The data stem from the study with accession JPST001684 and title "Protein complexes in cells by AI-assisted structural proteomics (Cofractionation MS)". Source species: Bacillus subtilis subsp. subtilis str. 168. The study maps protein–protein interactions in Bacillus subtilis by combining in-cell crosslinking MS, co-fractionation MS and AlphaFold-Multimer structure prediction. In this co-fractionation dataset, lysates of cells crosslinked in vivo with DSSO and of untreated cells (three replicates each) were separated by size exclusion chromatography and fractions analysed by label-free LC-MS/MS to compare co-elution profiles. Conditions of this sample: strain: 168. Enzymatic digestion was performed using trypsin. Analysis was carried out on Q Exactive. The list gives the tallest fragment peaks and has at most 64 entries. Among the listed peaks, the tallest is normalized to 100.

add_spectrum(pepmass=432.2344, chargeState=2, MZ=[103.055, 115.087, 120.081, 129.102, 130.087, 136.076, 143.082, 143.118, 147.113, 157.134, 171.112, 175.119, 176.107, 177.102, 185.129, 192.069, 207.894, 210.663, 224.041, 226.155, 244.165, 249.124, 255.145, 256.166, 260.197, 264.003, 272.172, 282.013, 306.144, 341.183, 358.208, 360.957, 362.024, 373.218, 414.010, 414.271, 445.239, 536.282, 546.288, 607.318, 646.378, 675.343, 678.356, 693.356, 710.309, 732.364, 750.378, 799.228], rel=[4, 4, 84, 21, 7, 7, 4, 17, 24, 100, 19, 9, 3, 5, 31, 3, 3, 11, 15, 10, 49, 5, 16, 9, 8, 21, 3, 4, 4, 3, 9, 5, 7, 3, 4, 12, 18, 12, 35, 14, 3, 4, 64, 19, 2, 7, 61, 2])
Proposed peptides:
1. LGFTSNPK (secure, 99%)
Chemical formula: C39H62N10O12 | Monoisotopic mass: 862.4549 Da | Cleavages seen: 7 of 7 | Species: Bacillus subtilis | Measured neutral mass: 862.454 Da | Stretches of unproven order: none
Fragment matches:
y(1): 147.113
y(2): 244.165
y(3): 358.208
y(4): 445.239
y(5): 546.288
y(6): 693.356
y(7): 750.378
b(2): 171.112
y(1)-18: 129.102
y(1)-17: 130.087
y(2)-18: 226.155
y(3)-17: 341.183
y(6)-18: 675.343
y(7)-18: 732.364
a(2): 143.118
internal-FT: 249.124
internal-GFT: 306.144
imm F: 120.081